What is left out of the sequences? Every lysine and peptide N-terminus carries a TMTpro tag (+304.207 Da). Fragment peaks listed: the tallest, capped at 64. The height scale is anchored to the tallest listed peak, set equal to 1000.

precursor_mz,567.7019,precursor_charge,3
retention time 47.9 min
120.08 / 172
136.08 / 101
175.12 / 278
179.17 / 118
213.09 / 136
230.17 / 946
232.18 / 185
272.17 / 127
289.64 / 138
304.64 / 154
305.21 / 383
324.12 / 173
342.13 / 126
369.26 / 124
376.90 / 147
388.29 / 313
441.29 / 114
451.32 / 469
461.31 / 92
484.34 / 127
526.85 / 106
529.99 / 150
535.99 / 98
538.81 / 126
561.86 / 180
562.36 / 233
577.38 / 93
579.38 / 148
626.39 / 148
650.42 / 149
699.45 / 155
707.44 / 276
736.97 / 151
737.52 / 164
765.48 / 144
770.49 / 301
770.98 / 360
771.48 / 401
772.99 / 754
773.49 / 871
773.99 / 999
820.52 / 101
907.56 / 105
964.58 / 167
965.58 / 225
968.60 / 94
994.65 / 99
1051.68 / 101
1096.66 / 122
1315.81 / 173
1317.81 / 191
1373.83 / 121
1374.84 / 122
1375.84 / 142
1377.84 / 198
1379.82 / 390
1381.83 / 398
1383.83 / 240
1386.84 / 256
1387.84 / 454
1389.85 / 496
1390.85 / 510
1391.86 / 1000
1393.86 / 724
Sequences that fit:
1. KGSLGAQK (prob. 0.90)
Calculated mass: 1700.0766 Da | Precursor error: +4.2 ppm | Backbone bonds with an ion: 7 of 7 | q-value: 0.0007 | Species: Mus musculus | Order not fixed by the main ion series: none
Fragment assignments: intact tag at 305.21; b1^2 at 369.26; b3^2 at 441.29; y1 at 451.32; b6^2 at 561.86; b6^2 iso1 at 562.36; y2 at 579.38; y3 at 650.42; y4 at 707.44; b1 at 737.52; y5 at 820.52; y6 at 907.56; y7 at 964.58; b4 at 994.65; b5 at 1051.68

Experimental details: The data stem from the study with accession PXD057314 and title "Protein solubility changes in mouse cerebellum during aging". Source species: Mus musculus. Sample conditions: run type: fraction series; material: cerebellum; fraction: 30. Proteolysis: trypsin. The fragmentation method was HCD, and the measurements were made on Orbitrap Exploris 480.